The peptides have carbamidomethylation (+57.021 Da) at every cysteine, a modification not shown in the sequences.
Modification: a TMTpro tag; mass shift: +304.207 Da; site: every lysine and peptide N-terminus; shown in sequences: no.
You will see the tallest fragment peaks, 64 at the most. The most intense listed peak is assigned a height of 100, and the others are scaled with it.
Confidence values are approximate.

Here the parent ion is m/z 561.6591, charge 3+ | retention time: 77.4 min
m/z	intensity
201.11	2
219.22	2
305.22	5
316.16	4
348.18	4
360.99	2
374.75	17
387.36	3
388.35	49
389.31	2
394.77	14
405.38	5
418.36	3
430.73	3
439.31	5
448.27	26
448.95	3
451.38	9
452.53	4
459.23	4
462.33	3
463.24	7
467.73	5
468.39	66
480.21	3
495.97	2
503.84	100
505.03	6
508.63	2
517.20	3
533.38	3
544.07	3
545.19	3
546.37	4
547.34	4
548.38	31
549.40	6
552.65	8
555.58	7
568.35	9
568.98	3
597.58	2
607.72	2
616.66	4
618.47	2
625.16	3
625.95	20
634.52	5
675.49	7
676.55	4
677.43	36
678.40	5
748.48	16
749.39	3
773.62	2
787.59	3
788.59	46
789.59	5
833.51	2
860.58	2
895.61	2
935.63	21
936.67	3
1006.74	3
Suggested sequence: IEAGLFAED[-18.0106]K, 0.90
Modified residues: dehydration on D9
Monoisotopic mass: 1681.9536 Da
Intensity explained: 69%
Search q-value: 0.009
Precursor neutral mass: 1681.955 Da
Peak annotations: 374.75 is y4++; 394.77 is b5++; 418.36 is b1; 448.27 is y5++; 451.38 is y1; 468.39 is b6++; 503.84 is b7++; 533.38 is y7++; 547.34 is b2; 548.38 is y2; 549.40 is y2 M+1; 568.35 is b8++; 618.47 is b3; 675.49 is b4; 676.55 is b4 M+1; 677.43 is y3; 678.40 is y3 M+1; 748.48 is y4; 749.39 is y4 M+1; 788.59 is b5; 789.59 is b5 M+1; 895.61 is y5; 935.63 is b6; 936.67 is b6 M+1; 1006.74 is b7

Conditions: The specimen is from Streptomyces venezuelae. Sample conditions: strain: NRRL B-65442; material: mycelium from agar colonies; time: 5 days; mixed channels: wild type and mtrA deletion, each on MYM agar and R2YE agar; genome: NZ_CP018074.1. Protease used: trypsin. The measurements used Orbitrap Eclipse as the mass spectrometer and CID for fragmentation. Fragment masses are of low resolution, good to about 0.5 m/z.